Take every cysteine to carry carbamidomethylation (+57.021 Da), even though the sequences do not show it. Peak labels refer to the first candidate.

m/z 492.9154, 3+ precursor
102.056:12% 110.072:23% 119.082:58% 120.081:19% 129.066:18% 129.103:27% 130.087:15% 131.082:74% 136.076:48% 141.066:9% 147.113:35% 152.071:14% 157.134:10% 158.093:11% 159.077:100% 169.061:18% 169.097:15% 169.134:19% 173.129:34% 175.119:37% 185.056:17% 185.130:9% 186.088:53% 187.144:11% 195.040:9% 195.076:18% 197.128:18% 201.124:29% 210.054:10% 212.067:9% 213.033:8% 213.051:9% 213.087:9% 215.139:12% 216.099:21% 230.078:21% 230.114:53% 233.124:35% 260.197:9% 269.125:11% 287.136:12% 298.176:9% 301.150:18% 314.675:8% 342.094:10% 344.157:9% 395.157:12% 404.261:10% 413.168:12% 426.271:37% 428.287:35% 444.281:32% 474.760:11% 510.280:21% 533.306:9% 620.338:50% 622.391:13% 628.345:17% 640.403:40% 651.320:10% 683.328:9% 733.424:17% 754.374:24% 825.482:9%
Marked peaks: 147.113: y1 +K, 404.261: y3 +TR, 533.306: y4 +E, 620.338: y5 +S, 733.424: y6 +L, 474.760: y8(2+) +NT, 510.280: y9(2+) +A, 230.078: b2 +DN, 129.103: y1-18, 130.087: y1-17, 212.067: b2-18, 213.051: b2-17, 342.094: b3-17, 102.056: Imm-E
Candidate: DNEVANTLSETRK
How sure: 99%
Modifications: none
Elemental formula: C59H101N19O25
Calculated monoisotopic mass: 1475.7216 Da
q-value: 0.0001
From protein: Chondroitin sulfate proteoglycan 4 (cpg-24, Q8WSN8)
Species: Caenorhabditis elegans

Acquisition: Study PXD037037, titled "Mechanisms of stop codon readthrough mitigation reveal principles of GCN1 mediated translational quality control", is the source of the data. Organisms in this study: Caenorhabditis elegans and Homo sapiens. The protease used was trypsin. Acquisition: HCD on Q Exactive HF.